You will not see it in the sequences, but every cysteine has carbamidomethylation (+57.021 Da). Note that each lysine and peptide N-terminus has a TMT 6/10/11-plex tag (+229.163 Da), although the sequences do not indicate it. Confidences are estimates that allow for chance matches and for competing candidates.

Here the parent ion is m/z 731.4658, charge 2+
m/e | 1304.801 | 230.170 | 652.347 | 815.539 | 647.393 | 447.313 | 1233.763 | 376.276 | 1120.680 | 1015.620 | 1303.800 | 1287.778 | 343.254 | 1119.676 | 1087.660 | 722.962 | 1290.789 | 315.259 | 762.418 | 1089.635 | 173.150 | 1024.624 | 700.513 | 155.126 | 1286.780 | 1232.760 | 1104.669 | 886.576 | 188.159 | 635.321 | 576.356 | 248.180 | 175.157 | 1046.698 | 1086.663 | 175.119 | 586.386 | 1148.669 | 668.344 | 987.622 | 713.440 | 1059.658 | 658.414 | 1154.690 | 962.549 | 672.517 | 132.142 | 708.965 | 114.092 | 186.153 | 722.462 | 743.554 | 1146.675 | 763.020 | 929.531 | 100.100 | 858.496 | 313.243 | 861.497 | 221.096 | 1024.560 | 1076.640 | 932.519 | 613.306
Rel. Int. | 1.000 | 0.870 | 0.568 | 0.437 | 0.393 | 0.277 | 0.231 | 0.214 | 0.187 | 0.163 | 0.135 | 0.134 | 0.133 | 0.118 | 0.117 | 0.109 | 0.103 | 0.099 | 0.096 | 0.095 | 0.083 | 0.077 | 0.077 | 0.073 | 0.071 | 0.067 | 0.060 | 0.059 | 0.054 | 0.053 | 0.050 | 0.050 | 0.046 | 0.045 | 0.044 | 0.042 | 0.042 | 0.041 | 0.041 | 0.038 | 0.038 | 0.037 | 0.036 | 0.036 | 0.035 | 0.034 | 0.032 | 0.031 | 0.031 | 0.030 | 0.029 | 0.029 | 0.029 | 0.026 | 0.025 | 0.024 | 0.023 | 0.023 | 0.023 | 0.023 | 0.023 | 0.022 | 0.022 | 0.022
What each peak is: 230.170 tag ion, 815.539 b3, 647.393 y4, 447.313 y2, 376.276 y1, 1015.620 b5, 343.254 b1, 1119.676 y6, 315.259 a1, 762.418 y5, 700.513 b2, 886.576 b4, 576.356 y3, 1086.663 b6, 987.622 a5, 672.517 a2, 722.462 precursor-18^2+
ID: LKDAEAK (confidence 55%) or LKDAAEK (confidence 20%)
Precursor neutral mass: 1460.917 Da

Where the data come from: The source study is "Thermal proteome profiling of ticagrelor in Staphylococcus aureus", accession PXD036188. Taxonomy: Staphylococcus aureus. The sample: tmt mix: ticagrelor doses and temperatures (2D thermal proteome profiling). The peptides result from digestion with trypsin. The mass spectrometer used for acquisition was Q Exactive.